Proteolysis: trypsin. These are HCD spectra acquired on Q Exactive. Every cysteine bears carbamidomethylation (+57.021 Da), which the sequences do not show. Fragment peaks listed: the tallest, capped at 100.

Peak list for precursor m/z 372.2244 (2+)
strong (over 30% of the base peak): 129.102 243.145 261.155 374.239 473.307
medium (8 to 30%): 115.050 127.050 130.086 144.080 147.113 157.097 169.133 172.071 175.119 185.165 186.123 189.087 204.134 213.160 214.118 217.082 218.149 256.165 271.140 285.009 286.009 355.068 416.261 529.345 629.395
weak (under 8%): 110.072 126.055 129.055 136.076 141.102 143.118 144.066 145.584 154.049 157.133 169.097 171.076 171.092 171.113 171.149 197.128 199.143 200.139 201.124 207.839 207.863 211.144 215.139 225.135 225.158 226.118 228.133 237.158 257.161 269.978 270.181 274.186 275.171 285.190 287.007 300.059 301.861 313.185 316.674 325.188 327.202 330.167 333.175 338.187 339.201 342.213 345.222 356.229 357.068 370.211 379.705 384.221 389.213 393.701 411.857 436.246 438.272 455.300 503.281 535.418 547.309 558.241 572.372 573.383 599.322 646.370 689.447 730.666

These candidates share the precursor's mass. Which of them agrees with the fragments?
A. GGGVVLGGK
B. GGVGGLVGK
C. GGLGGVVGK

Candidate A, GGGVVLGGK.

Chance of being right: 0.99
Fragment annotation: 147.11: y1, 204.13: y2, 261.16: y3, 374.24: y4, 473.31: y5, 237.16: y5++, 572.37: y6, 629.40: y7, 115.05: b2, 172.07: b3, 271.14: b4, 370.21: b5, 129.10: y1-H2O, 130.09: y1-NH3, 186.12: y2-H2O, 243.15: y3-H2O, 356.23: y4-H2O, 342.21: a5, 143.12: internal-LG-CO, 157.10: internal-GV, 171.11: internal-LG, 171.15: internal-VV-CO, 185.17: internal-VL-CO, 199.14: internal-VV, 213.16: internal-VL, 214.12: internal-GGV, 228.13: internal-LGG, 256.17: internal-GVV, 270.18: internal-VLG, 313.19: internal-GGVV, 327.20: internal-VLGG